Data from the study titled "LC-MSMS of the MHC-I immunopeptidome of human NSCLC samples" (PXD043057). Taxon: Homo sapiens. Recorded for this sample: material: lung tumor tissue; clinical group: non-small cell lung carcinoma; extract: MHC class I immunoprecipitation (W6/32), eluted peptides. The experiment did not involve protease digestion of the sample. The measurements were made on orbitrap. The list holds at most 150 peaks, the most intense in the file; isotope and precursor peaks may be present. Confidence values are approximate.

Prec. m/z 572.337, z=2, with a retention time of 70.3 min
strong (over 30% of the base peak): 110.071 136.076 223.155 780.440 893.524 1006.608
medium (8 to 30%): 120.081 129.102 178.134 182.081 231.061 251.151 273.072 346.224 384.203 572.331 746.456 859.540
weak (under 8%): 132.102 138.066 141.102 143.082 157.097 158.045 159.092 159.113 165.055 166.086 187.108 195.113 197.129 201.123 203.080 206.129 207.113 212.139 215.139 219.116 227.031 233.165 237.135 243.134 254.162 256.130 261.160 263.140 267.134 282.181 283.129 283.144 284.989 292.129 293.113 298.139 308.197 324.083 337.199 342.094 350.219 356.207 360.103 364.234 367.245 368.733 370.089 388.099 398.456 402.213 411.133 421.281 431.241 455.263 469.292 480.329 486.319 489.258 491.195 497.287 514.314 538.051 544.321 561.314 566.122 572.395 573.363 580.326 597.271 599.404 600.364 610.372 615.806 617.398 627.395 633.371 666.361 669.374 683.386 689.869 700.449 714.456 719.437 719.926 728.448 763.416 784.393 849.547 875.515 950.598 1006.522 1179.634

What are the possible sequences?
HIIPRFLTF (0.99)

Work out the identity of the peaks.
110.07 immonium H
120.08 immonium F
166.09 y1
197.13 int(LT-H2O)
215.14 int(LT)
223.16 a2
233.17 int(FL-CO)
251.15 b2
254.16 int(PR)
261.16 int(FL)
267.13 y2
346.22 b3-H2O
364.23 b3
367.25 int(IPR)
480.33 int(IIPR)
514.31 int(IPRF)
600.36 b5-NH3
666.36 y5-NH3
683.39 y5
763.42 y6-NH3
780.44 y6
875.52 y7-H2O
893.52 y7
1006.61 y8